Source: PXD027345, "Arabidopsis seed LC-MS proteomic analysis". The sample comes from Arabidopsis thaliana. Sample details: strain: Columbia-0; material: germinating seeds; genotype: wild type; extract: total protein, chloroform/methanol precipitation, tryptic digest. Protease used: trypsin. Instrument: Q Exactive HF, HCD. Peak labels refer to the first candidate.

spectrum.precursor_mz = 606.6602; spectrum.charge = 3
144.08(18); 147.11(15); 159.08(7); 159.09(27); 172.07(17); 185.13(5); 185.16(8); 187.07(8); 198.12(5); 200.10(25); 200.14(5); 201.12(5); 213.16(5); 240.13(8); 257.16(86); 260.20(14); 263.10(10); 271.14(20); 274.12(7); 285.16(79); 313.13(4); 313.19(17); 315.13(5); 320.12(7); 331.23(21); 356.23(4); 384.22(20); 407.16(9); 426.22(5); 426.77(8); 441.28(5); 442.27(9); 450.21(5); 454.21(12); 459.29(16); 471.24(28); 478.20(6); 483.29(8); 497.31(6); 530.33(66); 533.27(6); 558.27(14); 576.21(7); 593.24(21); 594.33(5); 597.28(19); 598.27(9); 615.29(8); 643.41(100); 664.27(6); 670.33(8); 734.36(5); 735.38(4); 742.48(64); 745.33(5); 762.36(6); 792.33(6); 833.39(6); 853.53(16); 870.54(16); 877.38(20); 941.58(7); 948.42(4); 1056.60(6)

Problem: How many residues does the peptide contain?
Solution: Residues: 16.

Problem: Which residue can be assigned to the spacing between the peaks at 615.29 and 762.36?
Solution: gap=147.07; residue=phenylalanine (F); residue mass=147.07

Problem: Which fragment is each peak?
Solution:
147.11: y1 +K
260.20: y2 +L
331.23: y3 +A
459.29: y4 +Q
530.33: y5 +A
643.41: y6 +I
742.48: y7 +V
870.54: y8 +Q
941.58: y9 +A
1056.60: y10 +D
172.07: b1 +[Carbamidomethyl]-N
285.16: b2 +L
471.24: b3 +W
558.27: b4 +S
615.29: b5 +G
762.36: b6 +F
877.38: b7 +D
948.42: b8 +A
441.28: y4-H2O
442.27: y4-NH3
454.21: b3-NH3
597.28: b5-H2O
745.33: b6-NH3
144.08: a1
257.16: a2
734.36: a6
159.08: internal DA-CO
185.13: internal IA
185.16: internal VI-CO
187.07: internal DA
200.10: internal AQ
213.16: internal VI
263.10: internal FD
271.14: internal AQA
274.12: internal WS
313.19: internal IAQ
315.13: internal DAQ
320.12: internal GFD
384.22: internal IAQA
407.16: internal SGFD
159.09: imm. W

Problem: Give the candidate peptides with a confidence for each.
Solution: [Carbamidomethyl]-NLWSGFDAQVIAQALK
How sure: highly likely
Other contenders: none in contention

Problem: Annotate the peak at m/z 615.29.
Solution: m/z 615.29 is assigned as b5, that is, the first 5 residues (NLWSG), charge 1+.